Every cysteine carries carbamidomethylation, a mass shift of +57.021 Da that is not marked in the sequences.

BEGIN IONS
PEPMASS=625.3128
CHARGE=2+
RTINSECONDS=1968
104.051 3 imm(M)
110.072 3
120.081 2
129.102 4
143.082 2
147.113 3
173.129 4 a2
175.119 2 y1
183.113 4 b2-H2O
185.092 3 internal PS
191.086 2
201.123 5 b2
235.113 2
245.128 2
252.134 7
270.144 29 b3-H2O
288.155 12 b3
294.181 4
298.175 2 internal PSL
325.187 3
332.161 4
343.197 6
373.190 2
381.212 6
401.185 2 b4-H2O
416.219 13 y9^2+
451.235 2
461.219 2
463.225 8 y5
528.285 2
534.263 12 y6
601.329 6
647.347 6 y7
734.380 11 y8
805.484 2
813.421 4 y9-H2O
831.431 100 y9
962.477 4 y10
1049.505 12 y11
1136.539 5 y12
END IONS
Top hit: LSSMPSLAGSGSR (confidence 99%)
Mods: none | Formula: C50H88N16O19S | Theoretical neutral mass: 1248.6132 Da | Error: -1.8 ppm | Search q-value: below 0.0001 | Organism: Sordaria macrospora | Measured neutral mass: 1248.611 Da | Residues the ladder does not order: G9-S12

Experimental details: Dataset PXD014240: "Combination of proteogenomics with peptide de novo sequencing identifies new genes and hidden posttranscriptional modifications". Species: Sordaria macrospora. Experimental condition: strain: R19027 (wild type); genotype: wild type; genome: PRJNA391581; material: mycelium; time: 7 days; medium: BMM liquid medium; method: trypsin digestion, pH 8. Digestion of the proteins employed trypsin.